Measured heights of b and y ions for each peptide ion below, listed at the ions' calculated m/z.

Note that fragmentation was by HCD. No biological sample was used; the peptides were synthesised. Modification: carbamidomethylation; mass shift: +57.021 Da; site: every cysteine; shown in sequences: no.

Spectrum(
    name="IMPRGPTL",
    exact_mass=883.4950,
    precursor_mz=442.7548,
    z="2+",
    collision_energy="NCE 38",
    mz=[132.102,233.150,245.132,330.202,387.224,543.325,640.378,771.418],
    i=[6,2,2,3,3,4,100,12],
    label=["y1","y2","b2","y3","y4","y5","y6","y7"]
)

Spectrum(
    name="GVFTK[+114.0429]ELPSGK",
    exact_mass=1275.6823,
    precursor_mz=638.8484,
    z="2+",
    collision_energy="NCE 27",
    mz=[147.113,157.097,204.134,291.166,304.166,388.219,405.213,436.745,487.269,501.303,560.803,610.338,630.346,647.351,776.394,872.484,889.478,973.531,986.531,1073.563,1120.600,1130.584],
    i=[3,8,8,9,9,92,6,7,33,18,100,9,37,6,6,23,21,27,2,2,19,1],
    label=["y1","b2","y2","y3","b3","y4","b4","y7^2+","y8^2+","y5","y9^2+","y10^2+","y6","b5","b6","y7","b7","y8","b8","b9","y9","b10"]
)

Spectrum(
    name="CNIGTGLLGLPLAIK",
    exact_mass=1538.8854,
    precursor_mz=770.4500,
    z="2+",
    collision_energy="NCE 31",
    mz=[147.113,260.197,275.081,331.234,388.165,445.186,541.371,546.234,654.455,711.476,716.340,824.560,829.424,886.445,937.644,994.666,999.529,1095.714,1152.735,1265.819,1280.703,1393.787],
    i=[17,17,100,12,35,5,84,2,8,47,5,33,2,2,10,36,3,19,73,16,4,2],
    label=["y1","y2","b2","y3","b3","b4","y5","b5","y6","y7","b7","y8","b8","b9","y9","y10","b10","y11","y12","y13","b13","b14"]
)

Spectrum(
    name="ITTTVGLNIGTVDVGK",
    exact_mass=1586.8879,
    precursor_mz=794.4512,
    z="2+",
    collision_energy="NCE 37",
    mz=[147.113,204.134,215.139,303.203,316.187,417.234,418.230,516.303,517.298,573.324,618.346,675.367,686.408,788.451,800.451,902.494,1015.578,1072.600,1171.668,1272.716,1373.763,1474.811],
    i=[16,77,78,66,3,6,73,2,37,4,27,100,2,34,2,40,11,64,16,6,4,2],
    label=["y1","y2","b2","y3","b3","b4","y4","b5","y5","b6","y6","y7","b7","y8","b8","y9","y10","y11","y12","y13","y14","y15"]
)

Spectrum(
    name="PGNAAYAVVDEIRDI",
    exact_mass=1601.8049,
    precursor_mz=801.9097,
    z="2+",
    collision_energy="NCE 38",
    mz=[155.081,247.129,269.124,340.162,403.230,411.199,516.314,574.262,645.357,744.367,760.384,859.452,958.520,1029.557,1192.621,1263.658,1334.695,1448.738,1505.759],
    i=[29,2,100,55,14,21,31,6,40,3,15,28,31,54,54,33,10,5,11],
    label=["b2","y2","b3","b4","y3","b5","y4","b6","y5","b8","y6","y7","y8","y9","y10","y11","y12","y13","y14"]
)

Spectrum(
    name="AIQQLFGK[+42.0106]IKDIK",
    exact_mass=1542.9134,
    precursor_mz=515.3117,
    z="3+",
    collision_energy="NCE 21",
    mz=[185.128,260.197,313.187,422.269,441.246,495.803,552.345,554.330,616.374,642.869,680.403,736.945],
    i=[16,15,6,3,2,10,9,2,31,10,100,1],
    label=["b2","y2","b3","y7^2+","b4","y8^2+","y9^2+","b5","y10^2+","b11^2+","y11^2+","y12^2+"]
)

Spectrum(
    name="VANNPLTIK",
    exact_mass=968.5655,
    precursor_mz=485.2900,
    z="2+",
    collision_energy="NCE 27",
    mz=[147.113,171.113,260.197,285.156,343.216,361.245,399.199,400.237,435.756,474.329,496.251,571.381,609.336,685.424,799.467,870.504],
    i=[10,45,7,8,1,15,7,5,4,2,1,53,1,25,100,52],
    label=["y1","b2","y2","b3","y6^2+","y3","b4","y7^2+","y8^2+","y4","b5","y5","b6","y6","y7","y8"]
)

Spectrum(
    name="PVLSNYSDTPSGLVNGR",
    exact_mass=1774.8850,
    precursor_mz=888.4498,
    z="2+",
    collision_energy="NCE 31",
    mz=[175.119,197.128,232.140,310.213,346.183,397.245,445.252,511.287,558.336,615.357,674.351,702.389,761.383,799.442,876.410,900.490,977.457,1015.517,1102.549,1265.612,1379.655,1466.687,1579.771],
    i=[5,100,12,32,18,15,15,10,4,9,11,5,3,81,7,58,4,25,66,28,19,32,15],
    label=["y1","b2","y2","b3","y3","b4","y4","b5","y5","y6","b6","y7","b7","y8","b8","y9","b9","y10","y11","y12","y13","y14","y15"]
)

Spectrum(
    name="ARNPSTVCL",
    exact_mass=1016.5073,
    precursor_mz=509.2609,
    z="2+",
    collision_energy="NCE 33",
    mz=[132.102,228.146,292.133,342.188,363.698,391.201,526.273,627.321,676.333,726.389,886.420],
    i=[21,6,98,14,2,3,11,63,1,100,15],
    label=["y1","b2","y2","b3","b7^2+","y3","b5","b6","y6","b7","b8"]
)